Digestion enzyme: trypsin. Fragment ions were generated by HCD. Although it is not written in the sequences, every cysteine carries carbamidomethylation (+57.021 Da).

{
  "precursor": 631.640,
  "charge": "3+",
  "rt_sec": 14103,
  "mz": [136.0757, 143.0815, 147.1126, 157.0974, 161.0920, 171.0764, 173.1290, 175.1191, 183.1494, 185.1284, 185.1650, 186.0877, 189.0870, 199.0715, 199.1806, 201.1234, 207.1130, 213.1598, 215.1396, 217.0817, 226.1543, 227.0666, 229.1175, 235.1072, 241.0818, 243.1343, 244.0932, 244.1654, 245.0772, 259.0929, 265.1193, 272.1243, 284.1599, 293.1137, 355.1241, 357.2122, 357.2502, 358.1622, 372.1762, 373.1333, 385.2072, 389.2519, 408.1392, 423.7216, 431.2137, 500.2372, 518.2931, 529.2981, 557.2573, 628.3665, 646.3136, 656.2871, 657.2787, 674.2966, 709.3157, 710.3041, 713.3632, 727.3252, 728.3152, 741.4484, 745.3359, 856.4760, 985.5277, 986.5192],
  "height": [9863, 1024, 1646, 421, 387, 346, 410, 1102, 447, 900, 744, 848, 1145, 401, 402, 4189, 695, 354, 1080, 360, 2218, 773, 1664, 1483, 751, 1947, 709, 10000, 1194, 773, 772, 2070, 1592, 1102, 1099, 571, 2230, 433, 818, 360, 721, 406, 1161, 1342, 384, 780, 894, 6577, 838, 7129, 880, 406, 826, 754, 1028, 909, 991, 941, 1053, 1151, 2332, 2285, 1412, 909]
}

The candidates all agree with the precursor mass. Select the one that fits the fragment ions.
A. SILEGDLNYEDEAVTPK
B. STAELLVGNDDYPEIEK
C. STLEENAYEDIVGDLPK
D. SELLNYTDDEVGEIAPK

STLEENAYEDIVGDLPK, choice C.

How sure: firm, 99%
What each peak is: {"136.0757": "Imm-Y", "147.1126": "y1", "157.0974": "int. VG", "161.0920": "a2", "171.0764": "b2-H2O", "185.1650": "int. IV-CO", "186.0877": "int. NA", "189.0870": "b2", "201.1234": "int. DI-CO", "207.1130": "int. AY-CO", "213.1598": "int. IV", "215.1396": "int. TL", "217.0817": "int. ED-CO", "226.1543": "y2-H2O", "227.0666": "int. ED-H2O", "229.1175": "int. DI", "235.1072": "int. AY", "241.0818": "int. EE-H2O", "243.1343": "int. LE", "244.0932": "int. EN", "244.1654": "y2", "245.0772": "int. ED", "259.0929": "int. EE", "265.1193": "int. YE-CO", "272.1243": "int. VGD", "284.1599": "b3-H2O", "293.1137": "int. YE", "355.1241": "int. EEN-H2O", "357.2502": "y3", "358.1622": "int. EDI", "372.1762": "int. LEE", "373.1333": "int. EEN", "385.2072": "int. DIVG", "408.1392": "int. YED", "431.2137": "b4", "529.2981": "y5", "628.3665": "y6", "656.2871": "b6-H2O", "657.2787": "b6-NH3", "674.2966": "b6", "727.3252": "b7-H2O", "728.3152": "b7-NH3", "741.4484": "y7", "745.3359": "b7", "856.4760": "y8", "985.5277": "y9"}